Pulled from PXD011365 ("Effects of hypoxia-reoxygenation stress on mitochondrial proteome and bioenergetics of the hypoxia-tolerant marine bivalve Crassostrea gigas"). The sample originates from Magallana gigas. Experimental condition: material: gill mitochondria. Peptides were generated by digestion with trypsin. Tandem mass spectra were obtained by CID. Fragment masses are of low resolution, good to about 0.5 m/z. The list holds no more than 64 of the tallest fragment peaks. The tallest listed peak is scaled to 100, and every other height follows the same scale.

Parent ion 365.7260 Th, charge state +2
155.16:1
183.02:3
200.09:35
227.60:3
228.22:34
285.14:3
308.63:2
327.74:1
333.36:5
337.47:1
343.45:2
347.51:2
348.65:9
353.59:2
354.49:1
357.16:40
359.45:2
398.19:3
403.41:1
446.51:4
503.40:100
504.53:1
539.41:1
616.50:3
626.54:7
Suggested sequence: NLGISVK, probability 95%
PTMs: none | Elemental formula: C32H59N9O10 | Precursor error: -1.4 ppm | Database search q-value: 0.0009 | Measured neutral mass: 729.437 Da
Peak identities: a2 at 200.09, b2 at 228.22, b3 at 285.14, y3 at 333.36, precursor-18^2+ at 357.16, b4 at 398.19, y4 at 446.51, y5 at 503.40, y5 isotope at 504.53, y6 at 616.50